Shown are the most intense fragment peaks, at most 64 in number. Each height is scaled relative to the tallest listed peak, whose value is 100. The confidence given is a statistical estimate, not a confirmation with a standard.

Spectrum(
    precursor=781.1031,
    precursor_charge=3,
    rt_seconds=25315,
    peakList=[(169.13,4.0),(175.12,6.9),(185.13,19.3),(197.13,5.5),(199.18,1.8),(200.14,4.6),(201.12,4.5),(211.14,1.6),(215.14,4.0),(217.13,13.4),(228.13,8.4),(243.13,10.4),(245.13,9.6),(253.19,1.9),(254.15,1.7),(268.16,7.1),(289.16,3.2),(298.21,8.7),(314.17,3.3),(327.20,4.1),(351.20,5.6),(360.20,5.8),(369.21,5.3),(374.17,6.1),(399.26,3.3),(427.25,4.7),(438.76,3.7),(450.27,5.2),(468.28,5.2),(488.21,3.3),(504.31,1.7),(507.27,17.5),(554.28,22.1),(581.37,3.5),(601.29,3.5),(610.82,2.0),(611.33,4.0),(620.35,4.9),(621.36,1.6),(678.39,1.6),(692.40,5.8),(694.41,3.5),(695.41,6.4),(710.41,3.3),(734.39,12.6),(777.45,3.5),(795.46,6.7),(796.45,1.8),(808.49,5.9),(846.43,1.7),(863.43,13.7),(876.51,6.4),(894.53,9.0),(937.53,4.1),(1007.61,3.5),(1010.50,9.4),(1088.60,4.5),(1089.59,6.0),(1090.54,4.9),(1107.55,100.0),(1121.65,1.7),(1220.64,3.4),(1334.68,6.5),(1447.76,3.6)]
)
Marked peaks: 175.12 = y1, 289.16 = y2, 360.20 = y3, 507.27 = y4, 620.35 = y5, 734.39 = y6, 863.43 = y7, 1010.50 = y8, 1107.55 = y9, 554.28 = y9^2+, 1220.64 = y10, 610.82 = y10^2+, 1334.68 = y11, 1447.76 = y12, 185.13 = b2, 298.21 = b3, 427.25 = b4, 694.41 = b7, 795.46 = b8, 894.53 = b9, 1007.61 = b10, 1121.65 = b11, 1090.54 = y9-NH3, 777.45 = b8-H2O, 876.51 = b9-H2O, 399.26 = a4, 169.13 = int PV-CO, 197.13 = int PV, 200.14 = int LN-CO, 201.12 = int TV, 211.14 = int IP, 215.14 = int IE-CO, 217.13 = int PF-CO, 228.13 = int LN, 243.13 = int IE, 245.13 = int PF, 268.16 = int PVA, 327.20 = int VLN, 369.21 = int PVAT, 374.17 = int PFE, 468.28 = int PVATV, 488.21 = int PFEN, 581.37 = int PVATVL, 601.29 = int PFENI
Plausible peptides: {"AIIEPVATVLNIPFENIFANR": 0.99}
Intensity explained: 85% | Protein match: Phosphoserine phosphatase (TRIADDRAFT_49601, B3RK08) | Protein positions: 114-134 | Stretches of unproven order: A1-I2, P5-A7

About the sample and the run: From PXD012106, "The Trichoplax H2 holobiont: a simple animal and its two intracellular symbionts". The sample originates from Trichoplax sp. H2. Experimental condition: material: whole animals. The proteins underwent trypsin digestion. How were the spectra acquired? On Q Exactive, using HCD.